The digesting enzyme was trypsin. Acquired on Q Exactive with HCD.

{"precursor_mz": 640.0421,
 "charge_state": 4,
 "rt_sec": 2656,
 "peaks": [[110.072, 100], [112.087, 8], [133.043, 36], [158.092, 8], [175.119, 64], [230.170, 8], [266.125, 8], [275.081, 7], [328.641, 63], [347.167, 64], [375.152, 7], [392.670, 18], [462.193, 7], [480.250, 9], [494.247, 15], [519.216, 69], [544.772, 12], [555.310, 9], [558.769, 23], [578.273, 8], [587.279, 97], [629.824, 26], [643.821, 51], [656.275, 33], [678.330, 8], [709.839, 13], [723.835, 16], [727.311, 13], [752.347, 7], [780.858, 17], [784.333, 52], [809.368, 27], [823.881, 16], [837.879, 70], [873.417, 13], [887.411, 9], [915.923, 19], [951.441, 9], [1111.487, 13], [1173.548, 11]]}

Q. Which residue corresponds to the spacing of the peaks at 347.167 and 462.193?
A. They sit 115.026 apart, and that matches aspartate (D) (residue mass 115.027).

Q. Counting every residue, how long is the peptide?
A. 24 residues in total.

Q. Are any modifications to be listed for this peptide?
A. Yes, as follows: a TMT 6/10/11-plex tag on the N-terminus, carbamidomethylation on C7 and carbamidomethylation on C11.

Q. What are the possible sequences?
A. [+229.1629]-GREPASC[+57.0215]EGLC[+57.0215]GGGGVGAHGDGDR (0.99)

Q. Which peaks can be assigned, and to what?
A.
110.072,H immonium
112.087,R-17 immonium
133.043,C(cam) immonium
158.092,y1-17
175.119,y1
230.170,whole tag
266.125,internal-GAH
275.081,internal-C[+57.0215]GG
328.641,y6^2
347.167,y3
392.670,y8^2
462.193,y4
494.247,b7^2
519.216,y5
555.310,b3-17
558.769,b8^2
578.273,b9-18^2
587.279,b9^2
643.821,b10^2
656.275,y6
723.835,b11^2
727.311,y7
752.347,b12^2
780.858,b13^2
784.333,y8
809.368,b14^2
837.879,b15^2
887.411,b16^2
915.923,b17^2
951.441,b18^2
1111.487,y13
1173.548,b9

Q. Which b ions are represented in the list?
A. b7, b8, b9, b10, b11, b12, b13, b14, b15, b16, b17 and b18.

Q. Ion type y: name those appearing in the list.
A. y1, y3, y4, y5, y6, y7, y8 and y13.